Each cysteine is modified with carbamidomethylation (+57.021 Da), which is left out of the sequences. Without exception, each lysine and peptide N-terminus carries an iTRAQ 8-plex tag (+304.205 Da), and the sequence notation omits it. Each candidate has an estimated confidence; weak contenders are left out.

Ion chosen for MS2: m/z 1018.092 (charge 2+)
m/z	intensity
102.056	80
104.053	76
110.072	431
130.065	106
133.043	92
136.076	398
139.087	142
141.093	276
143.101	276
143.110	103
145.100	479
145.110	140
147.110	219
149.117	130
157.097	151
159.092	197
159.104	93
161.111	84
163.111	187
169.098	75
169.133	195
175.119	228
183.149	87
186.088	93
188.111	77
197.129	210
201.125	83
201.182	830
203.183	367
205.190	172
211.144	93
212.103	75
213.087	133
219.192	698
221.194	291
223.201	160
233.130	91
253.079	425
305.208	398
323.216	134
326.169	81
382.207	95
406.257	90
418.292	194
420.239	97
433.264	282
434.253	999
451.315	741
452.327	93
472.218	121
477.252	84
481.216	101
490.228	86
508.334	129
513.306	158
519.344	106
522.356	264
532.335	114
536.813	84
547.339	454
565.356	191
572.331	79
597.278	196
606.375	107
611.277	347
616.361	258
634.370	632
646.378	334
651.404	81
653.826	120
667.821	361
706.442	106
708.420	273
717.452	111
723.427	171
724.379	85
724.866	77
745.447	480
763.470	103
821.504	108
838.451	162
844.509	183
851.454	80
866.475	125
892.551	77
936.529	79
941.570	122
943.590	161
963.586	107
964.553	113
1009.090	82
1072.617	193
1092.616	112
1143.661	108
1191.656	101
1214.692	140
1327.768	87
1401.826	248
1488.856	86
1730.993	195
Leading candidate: ELSPLVEAALGEAK
Estimated probability: 0.99
Modified residues: only the fixed ones | Chemical formula: C77[13C]14H155N21[15N]2O28 | Bond coverage: 12 of 13 | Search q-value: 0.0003
Ion assignments: b1 at 434.25 | y1 at 451.32 | b3 at 634.37 | b2 at 547.34 | y4 at 708.42 | y2 at 522.36 | b3-H2O at 616.36 | y11 at 1401.83 | b7 at 1072.62 | b5 at 844.51 | b6 at 943.59 | b9 at 1214.69 | y8 at 1092.62 | y5 at 821.50 | b8 at 1143.66 | a3 at 606.38 | y7 at 963.59 | a2 at 519.34 | a1 at 406.26 | b10 at 1327.77 | y12 at 1488.86 | precursor-H2O++ at 1009.09 | y3 at 651.40 | imm E at 102.06 | y6 at 892.55

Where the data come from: The sample is from Penaeus vannamei. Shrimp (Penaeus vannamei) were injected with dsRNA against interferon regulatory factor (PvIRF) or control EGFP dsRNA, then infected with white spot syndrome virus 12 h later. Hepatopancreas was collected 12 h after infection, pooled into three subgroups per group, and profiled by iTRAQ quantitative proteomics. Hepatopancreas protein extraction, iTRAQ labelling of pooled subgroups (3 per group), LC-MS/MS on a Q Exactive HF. The sample: material: hepatopancreas; treatment: white spot syndrome virus infection; time: 12 h post infection. The protease here was trypsin. The instrument used was Q Exactive HF.